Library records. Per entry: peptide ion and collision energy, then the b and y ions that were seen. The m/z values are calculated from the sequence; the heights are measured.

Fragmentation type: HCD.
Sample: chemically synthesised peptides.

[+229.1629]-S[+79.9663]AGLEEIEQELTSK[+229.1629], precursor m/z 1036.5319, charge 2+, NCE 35
376.276 82 y1
397.169 68 b1
463.308 92 y2
468.206 12 b2
525.227 24 b3
564.355 100 y3
638.311 35 b4
677.440 83 y4
767.354 39 b5
806.482 49 y5
896.396 36 b6
934.541 61 y6
1009.480 21 b7
1063.583 71 y7
1138.523 15 b8
1176.667 38 y8
1266.582 6 b9
1305.710 33 y9
1395.624 8 b10
1434.753 27 y10
1547.837 7 y11
1604.858 18 y12
1675.895 20 y13

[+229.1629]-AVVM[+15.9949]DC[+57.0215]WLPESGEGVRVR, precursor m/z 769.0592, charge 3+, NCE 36
175.119 33 y1
215.648 1 y3(2+)
274.187 6 y2
293.693 21 y5(2+)
301.207 25 b1
358.214 2 y6(2+)
386.725 4 y7(2+)
400.276 33 b2
430.241 30 y8(2+)
494.762 2 y9(2+)
499.344 44 b3
529.357 1 y4
543.289 85 y10(2+)
586.378 11 y5
599.831 14 y11(2+)
646.380 15 b4
692.870 5 y12(2+)
715.421 5 y6
761.406 28 b5
772.442 8 y7
772.886 54 y13(2+)
859.474 18 y8
921.437 49 b6
988.517 10 y9
1085.570 100 y10
1107.516 14 b7
1198.654 9 y11
1220.600 7 b8

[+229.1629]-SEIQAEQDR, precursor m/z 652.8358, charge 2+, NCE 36
175.119 100 y1
290.146 2 y2
317.202 17 b1
418.204 31 y3
446.245 50 b2
547.247 3 y4
559.329 42 b3
618.284 16 y5
687.387 56 b4
746.343 16 y6
758.425 43 b5
859.427 39 y7
887.467 48 b6
988.469 17 y8
1015.526 13 b7
1130.553 64 b8

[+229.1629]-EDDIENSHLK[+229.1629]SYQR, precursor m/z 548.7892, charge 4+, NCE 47
175.119 12 y1
303.178 2 y2
359.213 7 b1
387.563 1 y7(3+)
455.769 11 y5(2+)
466.241 3 y3
474.240 26 b2
512.311 16 y6(2+)
553.273 8 y4
580.841 5 y7(2+)
589.267 100 b3
624.357 5 y8(2+)
681.378 3 y9(2+)
702.351 12 b4
745.899 1 y10(2+)
831.393 7 b5
910.531 2 y5
945.436 3 b6

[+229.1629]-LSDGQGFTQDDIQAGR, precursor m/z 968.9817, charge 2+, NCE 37
175.119 18 y1
232.140 8 y2
303.178 11 y3
343.254 34 b1
430.286 16 b2
431.236 10 y4
544.320 100 y5
545.313 92 b3
602.335 11 b4
659.347 59 y6
730.393 20 b5
774.374 8 y7
787.415 23 b6
902.433 5 y8
934.483 21 b7
1003.480 10 y9
1035.531 9 b8
1150.549 5 y10
1163.589 4 b9
1207.570 15 y11
1278.616 11 b10
1335.629 2 y12
1392.650 56 y13
1393.643 49 b11
1506.727 3 b12
1507.677 6 y14
1594.709 15 y15
1634.786 2 b13
1762.844 5 b15